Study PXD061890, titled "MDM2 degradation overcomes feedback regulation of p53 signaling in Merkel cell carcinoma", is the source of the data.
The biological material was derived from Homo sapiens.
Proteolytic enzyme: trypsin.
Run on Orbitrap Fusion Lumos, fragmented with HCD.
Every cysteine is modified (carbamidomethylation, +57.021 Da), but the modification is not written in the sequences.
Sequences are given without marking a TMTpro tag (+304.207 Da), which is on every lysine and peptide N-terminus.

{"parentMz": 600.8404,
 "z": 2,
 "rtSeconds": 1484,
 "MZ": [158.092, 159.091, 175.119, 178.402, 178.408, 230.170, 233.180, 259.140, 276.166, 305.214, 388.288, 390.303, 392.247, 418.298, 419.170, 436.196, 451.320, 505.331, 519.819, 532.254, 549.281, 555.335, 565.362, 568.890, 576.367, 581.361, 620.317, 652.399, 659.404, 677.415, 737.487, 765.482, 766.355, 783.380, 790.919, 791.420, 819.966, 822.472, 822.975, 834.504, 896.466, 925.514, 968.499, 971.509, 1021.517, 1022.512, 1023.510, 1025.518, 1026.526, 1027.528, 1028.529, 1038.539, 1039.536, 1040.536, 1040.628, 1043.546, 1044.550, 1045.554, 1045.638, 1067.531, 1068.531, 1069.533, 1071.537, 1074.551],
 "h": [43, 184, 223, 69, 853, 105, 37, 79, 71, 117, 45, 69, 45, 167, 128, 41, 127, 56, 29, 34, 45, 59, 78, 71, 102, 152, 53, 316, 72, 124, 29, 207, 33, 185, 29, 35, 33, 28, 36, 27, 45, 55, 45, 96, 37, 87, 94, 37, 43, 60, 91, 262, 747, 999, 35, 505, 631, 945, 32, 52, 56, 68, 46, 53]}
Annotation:
158.092 → y1-NH3+
175.119 → y1+
259.140 → y2-NH3+
276.166 → y2+
305.214 → intact tag
390.303 → a1+
418.298 → b1+
419.170 → y3-NH3+
436.196 → y3+
532.254 → y4-NH3+
549.281 → y4+
581.361 → b2+
620.317 → y5+
652.399 → b3+
737.487 → a4+
765.482 → b4+
766.355 → y6-NH3+
783.380 → y6+
925.514 → b5+
Hits:
1. LYALCTR: 0.99
Chemical formula: C47[13C]7H90N12[15N]2O14S; Calculated monoisotopic mass: 1199.6657 Da; Precursor mass error: +0.4 ppm; Bond coverage: 6 of 6; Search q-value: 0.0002; Protein match: Metal transporter CNNM4 (CNNM4, Q6P4Q7); Neutral mass: 1199.666 Da; Order taken from the database: none